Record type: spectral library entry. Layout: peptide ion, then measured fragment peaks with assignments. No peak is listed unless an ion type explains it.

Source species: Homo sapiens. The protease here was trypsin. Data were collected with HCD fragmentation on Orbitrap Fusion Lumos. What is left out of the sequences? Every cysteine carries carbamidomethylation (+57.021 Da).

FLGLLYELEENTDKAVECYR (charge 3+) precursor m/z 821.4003
120.081 [42] [Imm-F]
136.075 [12] [Imm-Y]
233.164 [67] [a2]
261.159 [33] [b2]
284.197 [16] [LGL internal]
293.114 [9] [YE internal]
318.181 [53] [b3]
403.270 [23] [a4]
406.197 [7] [LYE internal]
431.264 [16] [b4]
498.213 [12] [y3]
627.254 [20] [y4]
692.811 [10] [y11++]
726.322 [14] [y5]
757.333 [12] [y12++]
797.361 [19] [y6]
813.873 [32] [y13++]
878.396 [29] [y14++]
925.458 [11] [y7]
951.419 [8] [y15-NH3++]
959.926 [100] [y15++]
1016.469 [74] [y16++]
1040.480 [9] [y8]
1073.005 [11] [y17++]
1093.016 [6] [y18-NH3++]
1101.520 [90] [y18++]
1141.527 [6] [y9]
1255.573 [13] [y10]
1384.611 [18] [y11]
1513.661 [15] [y12]
P(correct): 99%